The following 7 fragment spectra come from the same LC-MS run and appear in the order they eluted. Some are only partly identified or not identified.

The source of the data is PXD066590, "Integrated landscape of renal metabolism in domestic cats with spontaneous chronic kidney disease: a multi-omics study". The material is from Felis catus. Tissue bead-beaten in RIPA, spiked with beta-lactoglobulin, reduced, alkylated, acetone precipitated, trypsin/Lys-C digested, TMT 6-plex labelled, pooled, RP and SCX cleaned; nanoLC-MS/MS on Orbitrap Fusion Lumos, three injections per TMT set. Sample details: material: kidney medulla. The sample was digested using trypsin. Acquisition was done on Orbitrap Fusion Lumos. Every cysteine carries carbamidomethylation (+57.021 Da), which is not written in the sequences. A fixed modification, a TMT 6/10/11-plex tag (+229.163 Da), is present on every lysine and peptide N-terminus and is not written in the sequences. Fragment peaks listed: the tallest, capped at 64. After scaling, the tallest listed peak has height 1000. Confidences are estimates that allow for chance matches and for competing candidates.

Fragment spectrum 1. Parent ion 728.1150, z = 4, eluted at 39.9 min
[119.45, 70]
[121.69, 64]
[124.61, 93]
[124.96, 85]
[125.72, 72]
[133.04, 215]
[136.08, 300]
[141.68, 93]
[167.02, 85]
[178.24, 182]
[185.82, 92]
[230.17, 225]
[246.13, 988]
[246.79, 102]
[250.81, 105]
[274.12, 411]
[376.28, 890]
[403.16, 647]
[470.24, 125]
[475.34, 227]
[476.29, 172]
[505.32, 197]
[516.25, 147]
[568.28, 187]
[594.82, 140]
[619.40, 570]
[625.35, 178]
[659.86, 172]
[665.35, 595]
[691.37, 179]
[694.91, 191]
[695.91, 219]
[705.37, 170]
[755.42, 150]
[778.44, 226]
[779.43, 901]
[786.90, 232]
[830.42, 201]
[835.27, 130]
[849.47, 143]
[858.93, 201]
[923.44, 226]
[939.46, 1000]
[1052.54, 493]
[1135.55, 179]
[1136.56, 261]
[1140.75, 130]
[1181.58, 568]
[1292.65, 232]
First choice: KYSNPSNCYSGESQAICEK [near certain, 99%]
Molecular formula: C115[13C]12H200N29[15N]3O41S2; Share of listed intensity explained: 36%; Protein's organism: Felis catus
Marked peaks:
immonium C(cam): 133.04
immonium Y: 136.08
tag ion: 230.17
y1: 376.28
int ICE: 403.16
b4^2: 476.29
y2: 505.32
b7^2: 625.35
y3: 665.35
b8^2: 705.37
y4: 778.44
b9^2: 786.90
b10^2: 830.42
y5: 849.47
b11^2: 858.93
b12^2: 923.44

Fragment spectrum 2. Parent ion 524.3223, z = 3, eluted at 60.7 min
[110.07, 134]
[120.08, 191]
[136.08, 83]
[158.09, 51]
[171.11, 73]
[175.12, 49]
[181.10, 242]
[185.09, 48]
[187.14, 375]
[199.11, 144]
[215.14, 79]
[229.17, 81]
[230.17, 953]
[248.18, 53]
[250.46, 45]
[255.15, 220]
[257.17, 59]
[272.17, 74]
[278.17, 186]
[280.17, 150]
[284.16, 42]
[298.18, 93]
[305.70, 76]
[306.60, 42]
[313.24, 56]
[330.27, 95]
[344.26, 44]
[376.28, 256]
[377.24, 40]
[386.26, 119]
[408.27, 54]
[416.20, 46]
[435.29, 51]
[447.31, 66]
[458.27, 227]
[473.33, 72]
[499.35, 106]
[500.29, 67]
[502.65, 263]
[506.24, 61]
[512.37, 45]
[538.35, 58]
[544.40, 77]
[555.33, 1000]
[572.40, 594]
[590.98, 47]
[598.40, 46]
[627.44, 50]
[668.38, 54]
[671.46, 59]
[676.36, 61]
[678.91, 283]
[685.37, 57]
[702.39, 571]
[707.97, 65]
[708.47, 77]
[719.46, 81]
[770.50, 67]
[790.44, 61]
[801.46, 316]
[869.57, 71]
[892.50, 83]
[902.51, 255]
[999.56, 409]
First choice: unassigned

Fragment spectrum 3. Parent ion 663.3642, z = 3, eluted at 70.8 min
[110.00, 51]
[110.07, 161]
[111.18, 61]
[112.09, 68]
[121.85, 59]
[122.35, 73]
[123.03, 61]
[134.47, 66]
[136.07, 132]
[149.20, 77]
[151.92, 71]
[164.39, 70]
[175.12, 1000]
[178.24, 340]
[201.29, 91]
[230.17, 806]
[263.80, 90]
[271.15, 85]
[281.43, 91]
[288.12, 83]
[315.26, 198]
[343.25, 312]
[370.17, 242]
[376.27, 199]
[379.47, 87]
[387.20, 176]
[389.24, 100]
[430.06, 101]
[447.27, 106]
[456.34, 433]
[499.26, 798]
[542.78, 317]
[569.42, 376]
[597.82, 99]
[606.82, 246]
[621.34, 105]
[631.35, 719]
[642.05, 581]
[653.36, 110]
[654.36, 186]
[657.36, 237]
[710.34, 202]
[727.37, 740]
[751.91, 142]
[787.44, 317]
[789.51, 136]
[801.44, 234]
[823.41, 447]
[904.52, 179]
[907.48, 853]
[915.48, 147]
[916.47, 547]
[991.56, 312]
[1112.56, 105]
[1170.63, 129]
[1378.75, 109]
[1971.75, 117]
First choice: none found

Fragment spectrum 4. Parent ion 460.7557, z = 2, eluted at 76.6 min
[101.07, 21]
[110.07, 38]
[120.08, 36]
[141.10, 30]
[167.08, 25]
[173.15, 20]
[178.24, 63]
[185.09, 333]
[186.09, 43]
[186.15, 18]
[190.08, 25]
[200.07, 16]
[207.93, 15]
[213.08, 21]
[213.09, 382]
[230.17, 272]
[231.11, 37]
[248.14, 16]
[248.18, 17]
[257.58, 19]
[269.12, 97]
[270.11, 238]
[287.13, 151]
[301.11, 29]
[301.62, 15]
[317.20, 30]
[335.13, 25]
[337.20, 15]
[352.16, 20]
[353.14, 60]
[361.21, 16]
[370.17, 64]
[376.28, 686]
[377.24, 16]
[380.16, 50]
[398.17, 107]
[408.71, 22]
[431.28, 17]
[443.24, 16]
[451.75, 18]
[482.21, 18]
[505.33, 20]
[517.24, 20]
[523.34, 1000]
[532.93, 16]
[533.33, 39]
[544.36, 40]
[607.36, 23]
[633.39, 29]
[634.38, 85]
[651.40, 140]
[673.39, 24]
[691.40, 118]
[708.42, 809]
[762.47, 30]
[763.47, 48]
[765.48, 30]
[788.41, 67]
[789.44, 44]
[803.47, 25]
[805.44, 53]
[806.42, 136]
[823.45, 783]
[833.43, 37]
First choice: no confident match

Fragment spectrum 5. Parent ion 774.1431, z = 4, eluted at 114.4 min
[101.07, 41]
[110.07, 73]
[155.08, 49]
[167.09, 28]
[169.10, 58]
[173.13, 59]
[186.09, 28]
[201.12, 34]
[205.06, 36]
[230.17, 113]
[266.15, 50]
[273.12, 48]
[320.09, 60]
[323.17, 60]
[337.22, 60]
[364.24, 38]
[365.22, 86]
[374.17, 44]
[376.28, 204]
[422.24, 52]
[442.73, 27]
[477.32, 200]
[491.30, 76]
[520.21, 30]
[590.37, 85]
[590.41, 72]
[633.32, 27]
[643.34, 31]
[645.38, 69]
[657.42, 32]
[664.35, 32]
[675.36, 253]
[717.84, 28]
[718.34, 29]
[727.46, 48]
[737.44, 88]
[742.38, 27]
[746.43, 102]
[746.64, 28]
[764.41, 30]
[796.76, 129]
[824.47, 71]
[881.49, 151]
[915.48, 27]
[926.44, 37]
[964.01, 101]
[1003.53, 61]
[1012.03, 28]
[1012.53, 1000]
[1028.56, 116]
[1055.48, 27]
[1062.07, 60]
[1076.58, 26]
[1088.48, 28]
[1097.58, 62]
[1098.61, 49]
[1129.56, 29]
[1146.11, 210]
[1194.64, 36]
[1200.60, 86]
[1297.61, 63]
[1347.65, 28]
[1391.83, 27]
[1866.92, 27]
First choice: no confident match

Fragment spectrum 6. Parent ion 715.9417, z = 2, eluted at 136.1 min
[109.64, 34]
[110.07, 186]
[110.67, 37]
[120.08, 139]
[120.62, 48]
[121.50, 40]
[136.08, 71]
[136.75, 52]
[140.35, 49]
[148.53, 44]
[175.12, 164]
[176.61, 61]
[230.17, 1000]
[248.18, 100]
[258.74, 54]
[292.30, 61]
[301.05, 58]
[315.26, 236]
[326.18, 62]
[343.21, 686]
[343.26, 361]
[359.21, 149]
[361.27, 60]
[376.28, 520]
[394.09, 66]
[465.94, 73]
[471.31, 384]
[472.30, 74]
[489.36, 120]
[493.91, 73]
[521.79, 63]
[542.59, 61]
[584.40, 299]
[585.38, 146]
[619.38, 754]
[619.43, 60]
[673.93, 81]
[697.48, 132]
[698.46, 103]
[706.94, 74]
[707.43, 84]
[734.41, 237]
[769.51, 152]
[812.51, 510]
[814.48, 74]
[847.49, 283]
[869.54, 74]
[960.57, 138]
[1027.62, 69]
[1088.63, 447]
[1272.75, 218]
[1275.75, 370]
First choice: IQILDGWK [near certain, 99%]
Molecular formula: C62[13C]8H113N13[15N]2O16; Share of listed intensity explained: 58%; Protein's organism: Felis catus
Marked peaks:
tag ion: 230.17
a1: 315.26
b1: 343.26
y1: 376.28
b2: 471.31
b3: 584.40
y3: 619.38
b4: 697.48
prec-H2O^2: 706.94
prec-NH3^2: 707.43
y4: 734.41
b5: 812.51
y5: 847.49
b6: 869.54
y6: 960.57
y7: 1088.63

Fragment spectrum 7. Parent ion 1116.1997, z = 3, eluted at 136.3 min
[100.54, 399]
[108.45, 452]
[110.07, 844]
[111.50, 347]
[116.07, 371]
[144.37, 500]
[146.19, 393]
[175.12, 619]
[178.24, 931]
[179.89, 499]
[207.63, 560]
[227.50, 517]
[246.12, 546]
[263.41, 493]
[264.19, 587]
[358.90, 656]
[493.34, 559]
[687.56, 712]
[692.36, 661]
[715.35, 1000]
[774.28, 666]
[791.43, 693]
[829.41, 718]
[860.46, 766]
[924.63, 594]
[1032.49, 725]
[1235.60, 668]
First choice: not identified